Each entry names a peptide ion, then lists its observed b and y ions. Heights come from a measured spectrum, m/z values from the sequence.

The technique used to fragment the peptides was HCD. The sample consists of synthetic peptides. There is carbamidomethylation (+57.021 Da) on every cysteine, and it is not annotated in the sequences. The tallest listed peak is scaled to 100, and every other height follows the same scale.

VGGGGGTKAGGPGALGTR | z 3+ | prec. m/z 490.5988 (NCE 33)
157.097 15 b2
175.119 5 y1
214.119 3 b3
271.140 1 b4
276.167 1 y2
333.188 12 y3
336.195 4 y7^2
446.272 9 y4
492.783 10 y11^2
517.309 4 y5
543.307 4 y12^2
569.304 1 b15^2
571.817 5 y13^2
574.331 11 y6
600.328 8 y14^2
628.839 10 y15^2
648.339 3 b17^2
657.350 31 y16^2
671.383 11 y7
685.860 100 y17^2
728.405 9 y8
785.426 37 y9
799.406 1 b11
856.464 41 y10
984.559 8 y11
1085.606 1 y12
1142.628 1 y13

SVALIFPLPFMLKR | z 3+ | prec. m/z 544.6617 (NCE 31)
175.119 11 y1
187.108 58 b2
258.145 44 b3
371.229 17 b4
396.233 40 y6^2
416.298 6 y3
452.775 3 y7^2
501.302 66 y8^2
574.836 88 y9^2
631.378 14 y10^2
631.381 14 b6
687.920 5 y11^2
694.407 5 y5
723.439 16 y12^2
729.433 3 b13^2
791.460 72 y6
904.544 12 y7
1001.596 100 y8
1148.665 21 y9

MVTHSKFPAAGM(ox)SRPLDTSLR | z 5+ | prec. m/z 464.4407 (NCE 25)
175.119 16 y1
188.121 5 y3^2
231.116 10 b2
235.115 1 b4^2
238.645 7 y4^2
288.203 32 y2
333.841 6 b9^3
342.679 2 b6^2
357.520 5 b10^3
375.235 54 y3
376.527 5 b11^3
397.877 3 y10^3
416.213 7 b7^2
416.884 6 y11^3
425.539 2 b12^3
440.563 8 y12^3
464.739 100 b8^2
476.283 30 y4
496.593 7 y14^3
500.258 16 b9^2
506.583 8 b14^3
522.793 41 y9^2
535.776 12 b10^2
538.934 5 b15^3
576.629 9 b16^3
588.314 6 y16^3
591.310 13 y5
596.311 22 y10^2
614.971 36 b17^3
624.822 34 y11^2
648.654 4 b18^3
660.340 15 y12^2
663.011 4 y18^3
684.350 4 b6
831.418 4 b7

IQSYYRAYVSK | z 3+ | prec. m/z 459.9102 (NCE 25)
147.113 4 y1
234.145 7 y2
242.150 10 b2
329.182 1 b3
333.213 1 y3
362.211 1 y6^2
443.743 2 y7^2
496.277 1 y4
523.259 1 b8^2
525.274 4 y8^2
567.314 1 y5
568.790 100 y9^2
572.793 1 b9^2
616.309 1 b10^2
632.820 53 y10^2
723.415 1 y6
882.447 1 b7
886.478 1 y7
1045.510 1 b8
1049.542 1 y8
1136.573 1 y9

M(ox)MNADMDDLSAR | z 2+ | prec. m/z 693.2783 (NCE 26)
175.119 4 y1
246.156 5 y2
279.083 53 b2
333.188 20 y3
393.126 37 b3
446.272 11 y4
464.163 18 b4
561.299 18 y5
579.190 7 b5
676.326 35 y6
807.367 42 y7
922.393 56 y8
993.431 67 y9
1107.474 100 y10
1238.514 54 y11

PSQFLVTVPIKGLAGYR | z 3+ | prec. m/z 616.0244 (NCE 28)
175.119 16 y1
185.092 38 b2
313.151 29 b3
382.724 20 y7^2
395.204 10 y3
460.219 23 b4
466.241 7 y4
487.793 100 y9^2
537.327 18 y10^2
573.303 27 b5
579.325 9 y5
587.851 23 y11^2
636.346 57 y6
637.385 68 y12^2
672.372 21 b6
693.927 63 y13^2
764.441 33 y7
767.461 90 y14^2
773.419 19 b7
831.490 46 y15^2
872.488 8 b8
875.007 74 y16^2
877.525 13 y8
974.578 92 y9
1073.647 10 y10
1174.694 17 y11

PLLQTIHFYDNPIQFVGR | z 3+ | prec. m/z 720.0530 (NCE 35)
175.119 45 y1
211.144 77 b2
232.140 14 y2
324.228 15 b3
331.209 6 y3
402.242 18 b7^2
408.740 10 y7^2
452.287 7 b4
478.277 36 y4
553.334 7 b5
557.308 5 b9^2
606.336 100 y5
614.822 11 b10^2
671.843 13 b11^2
719.420 26 y6
746.870 16 y12^2
803.477 14 b7
816.473 41 y7
930.516 30 y8
974.507 22 y16^2
1031.049 18 y17^2
1045.542 15 y9
1208.606 14 y10
1342.679 11 b11
1355.674 12 y11

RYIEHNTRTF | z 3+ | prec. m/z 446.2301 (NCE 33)
166.086 18 y1
267.134 5 y2
320.172 15 b2
350.182 17 b5^2
388.196 15 y6^2
423.235 10 y3
433.256 34 b3
524.283 32 y4
562.298 100 b4
638.326 78 y5
699.357 13 b5
775.385 13 y6

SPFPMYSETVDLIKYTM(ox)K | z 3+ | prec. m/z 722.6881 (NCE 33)
147.113 45 y1
185.092 100 b2
294.148 13 y2
332.160 45 b3
395.196 16 y3
558.259 33 y4
560.254 4 b5
614.336 8 y10^2
686.354 51 y5
799.438 24 y6
803.905 39 y13^2
804.903 7 b14^2
869.426 28 y14^2
912.522 9 y7
917.952 60 y15^2
991.486 15 y16^2
1027.549 24 y8
1227.665 7 y10
1443.740 6 y12

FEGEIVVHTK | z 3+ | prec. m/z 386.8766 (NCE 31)
147.113 10 y1
193.113 7 y3^2
242.648 6 y4^2
248.160 50 y2
277.118 45 b2
292.182 7 y5^2
334.140 19 b3
348.724 7 y6^2
385.219 100 y3
441.756 2 y8^2
463.182 21 b4
484.288 98 y4
576.266 2 b5
583.356 100 y5
696.440 36 y6
825.483 2 y7
882.504 4 y8